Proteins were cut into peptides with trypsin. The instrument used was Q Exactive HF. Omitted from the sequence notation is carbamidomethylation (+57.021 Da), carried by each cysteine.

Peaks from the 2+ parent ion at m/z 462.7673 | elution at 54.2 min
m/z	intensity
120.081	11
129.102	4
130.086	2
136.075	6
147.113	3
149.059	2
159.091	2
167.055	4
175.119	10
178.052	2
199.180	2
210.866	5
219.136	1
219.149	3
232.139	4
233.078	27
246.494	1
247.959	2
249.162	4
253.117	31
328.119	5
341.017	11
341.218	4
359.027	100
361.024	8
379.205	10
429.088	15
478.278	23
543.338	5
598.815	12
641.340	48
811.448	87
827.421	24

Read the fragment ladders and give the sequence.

At charge 2+, a precursor m/z of 462.7673 gives a neutral mass of 923.520 Da.

y series from the C-terminal end, starting value H2O + H+ (19.018):
y1 175.119: +156.101 = R
y2 232.139: +57.020 = G
y3 379.205: +147.066 = F
y4 478.278: +99.073 = V
y5 641.340: +163.062 = Y
y7 811.448: +170.108 = a gap that could be A + V, or G + L/I
From the end of the y ladder to the whole peptide (MH+): 113.08 = L/I

These steps get as far as L(170.108 Da)YVFGR, leaving the gaps open. L stands for leucine or isoleucine, which have the same mass.

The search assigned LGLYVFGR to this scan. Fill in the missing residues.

170.108 = GL (calculated 170.106)
The whole peptide comes to 923.523 Da, against 923.520 measured.

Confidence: almost certain
Peaks accounted for: 811.45 y7, 641.34 y5, 478.28 y4, 120.08 F immonium, 379.21 y3, 175.12 y1, 136.08 Y immonium, 232.14 y2